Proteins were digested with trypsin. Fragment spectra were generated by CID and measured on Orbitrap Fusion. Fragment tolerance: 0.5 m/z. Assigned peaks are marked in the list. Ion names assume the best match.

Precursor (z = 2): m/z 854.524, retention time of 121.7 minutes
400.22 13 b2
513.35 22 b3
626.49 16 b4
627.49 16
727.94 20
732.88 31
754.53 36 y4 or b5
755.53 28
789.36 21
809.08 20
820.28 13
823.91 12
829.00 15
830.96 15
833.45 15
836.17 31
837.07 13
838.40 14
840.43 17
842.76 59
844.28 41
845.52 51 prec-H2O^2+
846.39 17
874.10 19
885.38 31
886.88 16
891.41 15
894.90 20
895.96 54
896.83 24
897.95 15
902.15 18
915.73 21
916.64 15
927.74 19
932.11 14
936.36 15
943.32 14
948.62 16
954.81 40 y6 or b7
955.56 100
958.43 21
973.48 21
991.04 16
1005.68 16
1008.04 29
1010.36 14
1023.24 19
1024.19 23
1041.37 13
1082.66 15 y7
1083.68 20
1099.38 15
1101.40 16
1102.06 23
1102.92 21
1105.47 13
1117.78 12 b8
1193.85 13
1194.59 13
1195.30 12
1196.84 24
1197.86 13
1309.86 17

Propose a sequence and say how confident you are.
(tmt)-AVLIQTVYNTK(tmt)
Chance of being right: 95%

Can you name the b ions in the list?
b2, b3, b4 and b8.

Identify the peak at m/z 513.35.
The annotation at m/z 513.35 is b3, which stands for the first 3 residues (AVL), charge 1+.

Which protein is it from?
Basement membrane-specific heparan sulfate proteoglycan core protein (HSPG2, P98160), residues 691 to 701.

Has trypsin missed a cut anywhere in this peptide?
No.